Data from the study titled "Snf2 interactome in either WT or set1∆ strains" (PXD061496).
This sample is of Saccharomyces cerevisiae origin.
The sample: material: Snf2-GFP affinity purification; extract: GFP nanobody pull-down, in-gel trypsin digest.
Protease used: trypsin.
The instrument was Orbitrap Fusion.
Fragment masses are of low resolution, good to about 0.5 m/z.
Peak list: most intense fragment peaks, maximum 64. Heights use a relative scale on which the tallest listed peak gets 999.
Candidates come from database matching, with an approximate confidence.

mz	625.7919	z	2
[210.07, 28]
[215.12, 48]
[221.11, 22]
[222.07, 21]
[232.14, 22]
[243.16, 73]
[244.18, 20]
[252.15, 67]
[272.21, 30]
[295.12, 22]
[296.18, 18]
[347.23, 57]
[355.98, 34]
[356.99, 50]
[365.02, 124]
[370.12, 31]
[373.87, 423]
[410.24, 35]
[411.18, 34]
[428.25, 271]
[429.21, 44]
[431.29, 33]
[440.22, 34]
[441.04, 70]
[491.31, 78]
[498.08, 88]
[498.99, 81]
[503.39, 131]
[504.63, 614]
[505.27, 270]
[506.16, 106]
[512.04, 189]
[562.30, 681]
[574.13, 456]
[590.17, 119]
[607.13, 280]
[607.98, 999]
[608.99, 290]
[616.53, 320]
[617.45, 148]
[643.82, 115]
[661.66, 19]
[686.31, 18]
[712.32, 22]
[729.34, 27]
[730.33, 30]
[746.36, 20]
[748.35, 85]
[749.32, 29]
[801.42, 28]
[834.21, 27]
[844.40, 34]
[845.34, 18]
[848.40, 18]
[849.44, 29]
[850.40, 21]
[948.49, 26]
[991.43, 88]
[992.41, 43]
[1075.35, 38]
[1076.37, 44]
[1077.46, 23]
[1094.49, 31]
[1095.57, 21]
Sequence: LEFDQDRD[Carbamidomethyl]R
P(correct): 0.75
Lower-ranked matches: something unlisted (0.25)
Peak labels:
* 215.12 = a(2)
* 243.16 = b(2)
* 347.23 = y(2)
* 373.87 = y(5)++
* 431.29 = y(6)++
* 503.39 = y(3)
* 504.63 = y(7)++
* 505.27 = b(4)
* 506.16 = b(4) isotope
* 616.53 = parent-H2O++
* 729.34 = y(5)-NH3
* 730.33 = b(6)-H2O
* 746.36 = y(5)
* 748.35 = b(6)
* 749.32 = b(6) isotope
* 844.40 = y(6)-NH3
* 845.34 = y(6)-NH3 isotope
* 991.43 = y(7)-NH3
* 992.41 = y(7)-NH3 isotope
* 1076.37 = b(8)
* 1077.46 = b(8) isotope